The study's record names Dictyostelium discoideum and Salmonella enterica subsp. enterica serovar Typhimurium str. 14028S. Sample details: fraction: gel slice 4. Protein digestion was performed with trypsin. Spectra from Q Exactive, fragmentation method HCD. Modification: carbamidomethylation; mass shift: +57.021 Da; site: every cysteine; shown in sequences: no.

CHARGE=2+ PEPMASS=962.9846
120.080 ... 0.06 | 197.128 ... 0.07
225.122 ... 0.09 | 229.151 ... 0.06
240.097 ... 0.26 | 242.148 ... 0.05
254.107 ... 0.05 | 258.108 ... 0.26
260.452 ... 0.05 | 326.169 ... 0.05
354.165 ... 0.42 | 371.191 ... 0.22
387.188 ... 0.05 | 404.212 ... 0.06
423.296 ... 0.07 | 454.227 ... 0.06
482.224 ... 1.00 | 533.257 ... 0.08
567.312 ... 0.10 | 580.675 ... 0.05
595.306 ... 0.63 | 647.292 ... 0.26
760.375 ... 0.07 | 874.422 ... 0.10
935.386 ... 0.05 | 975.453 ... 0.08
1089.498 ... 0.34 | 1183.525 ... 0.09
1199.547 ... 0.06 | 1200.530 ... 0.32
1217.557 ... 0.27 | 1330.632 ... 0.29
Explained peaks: 404.212 = y3 +QEK, 533.257 = y4 +E, 647.292 = y5 +N, 760.375 = y6 +L, 874.422 = y7 +N, 975.453 = y8 +T, 1089.498 = y9 +N, 1217.557 = y10 +Q, 1330.632 = y11 +L, 225.122 = b2 +[Gln->pyro-Glu]-QL, 354.165 = b3 +E, 482.224 = b4 +Q, 595.306 = b5 +L, 387.188 = y3-17, 1199.547 = y10-18, 1200.530 = y10-17, 197.128 = a2, 326.169 = a3, 454.227 = a4, 567.312 = a5, 240.097 = int(EQ-18), 242.148 = int(QL), 258.108 = int(EQ), 371.191 = int(LEQ)
Candidate sequences:
1. [Gln->pyro-Glu]-QLEQLLQNTNLNEQEK - 99%
PTMs: cyclisation to pyroglutamate on the N-terminus; Theoretical neutral mass: 1923.9538 Da; Taxon: Dictyostelium discoideum; Measured neutral mass: 1923.955 Da; Residues whose order the peaks leave open: Q1-L2, Q14-K16